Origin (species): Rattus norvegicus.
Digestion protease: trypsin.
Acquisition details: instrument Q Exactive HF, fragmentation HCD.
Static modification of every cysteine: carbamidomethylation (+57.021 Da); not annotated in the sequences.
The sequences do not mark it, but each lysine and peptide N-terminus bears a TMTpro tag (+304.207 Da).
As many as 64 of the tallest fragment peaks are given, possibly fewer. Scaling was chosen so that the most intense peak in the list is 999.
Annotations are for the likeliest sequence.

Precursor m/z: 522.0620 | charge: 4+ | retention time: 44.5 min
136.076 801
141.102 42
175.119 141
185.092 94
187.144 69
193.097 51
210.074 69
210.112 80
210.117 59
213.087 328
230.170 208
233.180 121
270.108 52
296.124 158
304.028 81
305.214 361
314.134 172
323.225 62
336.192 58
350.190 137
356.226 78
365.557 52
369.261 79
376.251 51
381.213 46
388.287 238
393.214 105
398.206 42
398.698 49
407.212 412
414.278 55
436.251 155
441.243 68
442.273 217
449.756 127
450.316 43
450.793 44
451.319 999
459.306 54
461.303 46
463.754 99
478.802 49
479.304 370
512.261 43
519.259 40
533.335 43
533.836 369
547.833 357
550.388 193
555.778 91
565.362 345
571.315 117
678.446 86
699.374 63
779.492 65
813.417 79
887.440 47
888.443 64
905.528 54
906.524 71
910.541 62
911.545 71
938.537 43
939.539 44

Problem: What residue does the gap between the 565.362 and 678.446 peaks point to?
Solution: A gap of 113.084 fits leucine or isoleucine (L/I), residue mass 113.084.

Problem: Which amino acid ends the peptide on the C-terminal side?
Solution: The residue is lysine (K).

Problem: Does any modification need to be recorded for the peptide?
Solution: None to report.

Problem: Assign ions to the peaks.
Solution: {"y1": 451.319, "y2": 565.362, "y3": 678.446, "y4": 779.492, "b1++": 369.261, "b2++": 450.793, "b3++": 479.304, "b4++": 547.833, "b4+++": 365.557, "b6+++": 436.251, "int(PDT-H2O)": 296.124, "int(PDT)": 314.134, "imm(Y)": 136.076, "cleaved tag": 305.214}

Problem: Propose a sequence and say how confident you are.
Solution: {"KYGHPDTLNK": "99%"}

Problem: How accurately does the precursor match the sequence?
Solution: With a calculated m/z of 522.0623, the error comes to -0.5 ppm.

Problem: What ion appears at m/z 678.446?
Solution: The signal at m/z 678.446 corresponds to y3, namely the last 3 residues (LNK), charge 1+.

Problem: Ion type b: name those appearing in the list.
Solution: b1, b2, b3, b4 and b6.